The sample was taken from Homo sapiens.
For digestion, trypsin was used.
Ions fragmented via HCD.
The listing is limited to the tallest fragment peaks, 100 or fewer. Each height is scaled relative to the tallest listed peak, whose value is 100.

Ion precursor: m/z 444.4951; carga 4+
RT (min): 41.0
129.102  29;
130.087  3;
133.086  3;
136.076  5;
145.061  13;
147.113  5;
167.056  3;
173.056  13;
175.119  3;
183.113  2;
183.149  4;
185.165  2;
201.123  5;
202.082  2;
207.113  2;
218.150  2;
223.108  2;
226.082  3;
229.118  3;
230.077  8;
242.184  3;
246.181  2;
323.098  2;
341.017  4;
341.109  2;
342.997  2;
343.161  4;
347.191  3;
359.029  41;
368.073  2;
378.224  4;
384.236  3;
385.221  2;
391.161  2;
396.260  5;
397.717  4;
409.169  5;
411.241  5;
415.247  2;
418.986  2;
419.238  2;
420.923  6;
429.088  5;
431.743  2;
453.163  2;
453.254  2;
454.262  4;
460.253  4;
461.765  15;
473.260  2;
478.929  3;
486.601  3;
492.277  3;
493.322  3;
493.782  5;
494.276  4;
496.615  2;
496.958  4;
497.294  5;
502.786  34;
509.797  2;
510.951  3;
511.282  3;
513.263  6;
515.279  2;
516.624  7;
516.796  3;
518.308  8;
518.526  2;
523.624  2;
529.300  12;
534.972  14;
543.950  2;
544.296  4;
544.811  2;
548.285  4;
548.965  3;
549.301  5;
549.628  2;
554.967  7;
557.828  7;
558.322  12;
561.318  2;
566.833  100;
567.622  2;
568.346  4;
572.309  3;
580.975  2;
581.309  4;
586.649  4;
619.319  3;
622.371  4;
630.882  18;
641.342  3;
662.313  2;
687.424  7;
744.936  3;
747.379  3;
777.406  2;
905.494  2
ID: (carb)-ENDIKPLTSFRQRK
ID confidence: near certain
Modified residues: carbamylation on the N-terminus; Molecular formula: C76H127N25O24; Calculated mass: 1773.9486 Da; Precursor error: +1.5 ppm; Share of listed intensity explained: 51%; Protein: Delta(14)-sterol reductase LBR (LBR, Q14739); Position in protein: 51-64; Measured neutral mass: 1773.951 Da; Stretches of unproven order: S9-R13
Peaks accounted for: 129.102 is y1-H2O, 130.087 is y1-NH3, 145.061 is a1, 147.113 is y1, 173.056 is b1, 201.123 is internal DI-CO, 202.082 is internal ND-CO, 229.118 is internal DI, 230.077 is internal ND, 242.184 is internal IK, 343.161 is internal NDI, 378.224 is y9+++, 411.241 is y6++, 420.923 is y10+++, 453.254 is y7-NH3++, 461.765 is y7++, 496.958 is y12+++, 497.294 is y12+++ iso1, 509.797 is y8-NH3++, 518.308 is y8++, 534.972 is y13+++, 557.828 is y9-H2O++, 558.322 is y9-NH3++, 566.833 is y9++, 622.371 is y10-NH3++, 630.882 is y10++, 687.424 is y11++, 744.936 is y12++, 905.494 is y7-NH3